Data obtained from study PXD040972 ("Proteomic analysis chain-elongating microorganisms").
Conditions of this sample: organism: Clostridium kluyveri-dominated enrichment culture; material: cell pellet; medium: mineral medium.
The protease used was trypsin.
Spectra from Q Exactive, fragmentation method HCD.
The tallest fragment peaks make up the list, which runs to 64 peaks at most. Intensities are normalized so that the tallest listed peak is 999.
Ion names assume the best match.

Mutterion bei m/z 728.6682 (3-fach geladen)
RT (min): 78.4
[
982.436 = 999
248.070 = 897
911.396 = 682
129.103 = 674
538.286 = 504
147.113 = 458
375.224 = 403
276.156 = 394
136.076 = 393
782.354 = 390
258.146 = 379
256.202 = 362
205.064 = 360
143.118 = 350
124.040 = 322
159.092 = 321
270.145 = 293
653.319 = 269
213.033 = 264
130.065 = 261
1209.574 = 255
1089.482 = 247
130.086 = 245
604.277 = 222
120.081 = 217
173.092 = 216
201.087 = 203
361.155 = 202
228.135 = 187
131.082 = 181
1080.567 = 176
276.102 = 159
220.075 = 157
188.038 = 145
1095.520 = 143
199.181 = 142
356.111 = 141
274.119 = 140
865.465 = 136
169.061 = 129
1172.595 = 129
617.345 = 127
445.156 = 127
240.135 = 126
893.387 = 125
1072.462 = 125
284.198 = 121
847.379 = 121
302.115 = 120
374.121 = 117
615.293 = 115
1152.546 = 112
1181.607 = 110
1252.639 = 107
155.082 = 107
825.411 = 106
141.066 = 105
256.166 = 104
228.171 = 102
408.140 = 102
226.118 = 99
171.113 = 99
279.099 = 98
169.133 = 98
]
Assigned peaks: 147.113 (y_1), 276.156 (y_2), 375.224 (y_3), 538.286 (y_4), 653.319 (y_5), 782.354 (y_6), 911.396 (y_7), 982.436 (y_8), 1095.520 (y_9), 1152.546 (y_10), 1209.574 (y_11), 248.070 (b_2), 361.155 (b_3), 604.277 (b_5), 847.379 (b_7), 1089.482 (b_10), 129.103 (y_1-H2O), 130.086 (y_1-NH3), 258.146 (y_2-H2O), 893.387 (y_7-H2O), 1072.462 (b_10-NH3), 220.075 (a_2), 143.118 (internal-GL-CO), 171.113 (internal-GL), 173.092 (internal-AE-CO), 201.087 (internal-AE), 228.135 (internal-GGL), 274.119 (internal-DW-CO), 279.099 (internal-DY), 302.115 (internal-DW), 356.111 (internal-EED-H2O), 374.121 (internal-EED), 408.140 (internal-EDY), 445.156 (internal-AEED), 136.076 (imm Y), 159.092 (imm W)
Sequence: SC[Carbamidomethyl]IKDWGQGGLAEEDYVEK (prob. 99%)
PTMs: carbamidomethylation on C2; Molecular formula: C94H142N24O34S; Monoisotopic mass: 2182.9841 Da; Precursor mass error: -0.6 ppm; Backbone bonds with an ion: 15 of 18; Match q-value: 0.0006; Neutral mass: 2182.983 Da